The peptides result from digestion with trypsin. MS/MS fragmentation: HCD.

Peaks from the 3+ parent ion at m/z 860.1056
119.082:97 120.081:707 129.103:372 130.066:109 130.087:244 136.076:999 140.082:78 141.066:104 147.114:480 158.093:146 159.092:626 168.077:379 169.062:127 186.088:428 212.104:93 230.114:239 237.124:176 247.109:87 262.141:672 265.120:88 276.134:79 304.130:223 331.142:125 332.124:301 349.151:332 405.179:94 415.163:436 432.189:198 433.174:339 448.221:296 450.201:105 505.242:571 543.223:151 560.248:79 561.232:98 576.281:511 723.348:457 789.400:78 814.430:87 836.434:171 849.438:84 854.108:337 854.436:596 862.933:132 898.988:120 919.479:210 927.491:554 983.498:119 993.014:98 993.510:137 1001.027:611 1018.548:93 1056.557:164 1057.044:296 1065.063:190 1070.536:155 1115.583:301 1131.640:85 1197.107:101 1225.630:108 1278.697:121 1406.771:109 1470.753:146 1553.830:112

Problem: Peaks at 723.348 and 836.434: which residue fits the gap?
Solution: The gap equals 113.086 and corresponds to leucine or isoleucine (L/I), which has a residue mass of 113.084.

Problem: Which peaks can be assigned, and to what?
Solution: 147.114 y1 +K; 262.141 y2 +D; 448.221 y3 +W; 505.242 y4 +G; 576.281 y5 +A; 723.348 y6 +F; 836.434 y7 +L; 983.498 y8 +F; 1070.536 y9 +S; 1470.753 y13; 898.988 y16^2 +GLR; 927.491 y17^2 +G; 1001.027 y18^2 +F; 1065.063 y19^2 +Q; 1115.583 y20^2 +T; 1197.107 y21^2 +Y; 1225.630 y22^2 +G; 186.088 b2 +QG; 349.151 b3 +Y; 450.201 b4 +T; 129.103 y1-H2O; 130.087 y1-NH3; 168.077 b2-H2O; 169.062 b2-NH3; 331.142 b3-H2O; 332.124 b3-NH3; 432.189 b4-H2O; 433.174 b4-NH3; 560.248 b5-H2O; 561.232 b5-NH3; 789.400 b15-H2O^2; 862.933 b16-H2O^2; 919.479 b17-H2O^2; 993.014 b18-H2O^2; 993.510 b18-NH3^2; 1057.044 b20-H2O^2; 158.093 a2; 854.108 prec-H2O^3; 854.436 prec-NH3^3; 212.104 int TQ-H2O; 230.114 int TQ; 237.124 int YT-CO; 247.109 int YT-H2O; 265.120 int YT; 276.134 int QF; 120.081 imm. F; 136.076 imm. Y; 159.092 imm. W

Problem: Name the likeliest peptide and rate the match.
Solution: QGYTQFGGLRPFGVSFLFAGWDK - good, 90%

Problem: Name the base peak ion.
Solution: The peak at m/z 136.076 belongs to imm. Y, i.e. the immonium ion of tyrosine.